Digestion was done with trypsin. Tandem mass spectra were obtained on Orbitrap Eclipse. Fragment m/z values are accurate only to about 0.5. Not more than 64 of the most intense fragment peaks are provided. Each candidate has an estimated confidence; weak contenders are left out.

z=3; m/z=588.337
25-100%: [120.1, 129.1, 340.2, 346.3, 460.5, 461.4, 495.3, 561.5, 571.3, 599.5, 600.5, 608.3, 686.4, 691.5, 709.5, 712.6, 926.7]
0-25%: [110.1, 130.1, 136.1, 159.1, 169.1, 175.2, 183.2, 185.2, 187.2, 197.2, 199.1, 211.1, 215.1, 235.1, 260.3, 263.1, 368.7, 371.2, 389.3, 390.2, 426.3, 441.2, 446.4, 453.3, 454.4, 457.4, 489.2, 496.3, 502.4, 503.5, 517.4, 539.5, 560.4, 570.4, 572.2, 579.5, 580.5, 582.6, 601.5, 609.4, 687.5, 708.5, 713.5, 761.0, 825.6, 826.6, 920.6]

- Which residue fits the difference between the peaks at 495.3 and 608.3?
  A residue mass of 113.1, that of leucine or isoleucine (L/I), matches the observed gap of 113.0.

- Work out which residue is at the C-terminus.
  K, that is, lysine.

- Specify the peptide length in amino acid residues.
  15 residues long.

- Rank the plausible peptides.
  HLDELTQTLLPLELK (secure, 99%)

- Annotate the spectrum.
  260.3 = y2+ +LK, 389.3 = y3+ +E, 502.4 = y4+ +L, 599.5 = y5+ +P, 712.6 = y6+ +L, 825.6 = y7+ +L, 926.7 = y8+ +T, 495.3 = b4+, 608.3 = b5+ +L, 709.5 = b6+ +T, 691.5 = b6-H2O+, 517.4 = b9-H2O++, 110.1 = imm H, 600.5 = y5+ iso1, 609.4 = b5+ iso1, 713.5 = y6+ iso1